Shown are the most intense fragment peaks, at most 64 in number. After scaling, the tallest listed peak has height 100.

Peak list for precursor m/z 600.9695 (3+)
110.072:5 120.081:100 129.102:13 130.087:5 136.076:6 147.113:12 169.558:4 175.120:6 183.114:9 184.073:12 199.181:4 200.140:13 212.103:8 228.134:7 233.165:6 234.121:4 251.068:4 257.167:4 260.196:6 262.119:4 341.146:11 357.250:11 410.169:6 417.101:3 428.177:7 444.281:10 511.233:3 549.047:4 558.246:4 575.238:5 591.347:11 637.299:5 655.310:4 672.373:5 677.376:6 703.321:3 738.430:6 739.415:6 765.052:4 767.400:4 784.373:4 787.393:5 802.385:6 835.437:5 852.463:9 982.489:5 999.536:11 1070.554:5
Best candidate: QVPNESFFNFFSPLK, 99%
Modified residues: none
Elemental formula: C87H121N19O23
Monoisotopic mass: 1799.8883 Da
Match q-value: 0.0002
Measured neutral mass: 1799.887 Da
Matched peaks: imm(F) 120.081 | y1-H2O+ 129.102 | y1-NH3+ 130.087 | y1+ 147.113 | a2+ 200.140 | PN internal 212.103 | b2+ 228.134 | y2+ 260.196 | FN internal 262.119 | PNE internal 341.146 | y3+ 357.250 | PNES internal 428.177 | y4+ 444.281 | y5+ 591.347 | b6-H2O+ 637.299 | b6+ 655.310 | y6+ 738.430 | b7-H2O+ 784.373 | y13++ 787.393 | b7+ 802.385 | y7-NH3+ 835.437 | y7+ 852.463 | y8-NH3+ 982.489 | y8+ 999.536

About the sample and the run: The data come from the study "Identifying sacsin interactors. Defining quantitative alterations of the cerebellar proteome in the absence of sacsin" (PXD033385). Species in the dataset: Homo sapiens and Mus musculus. Peptides were produced with trypsin as the protease. Note that fragmentation was by HCD.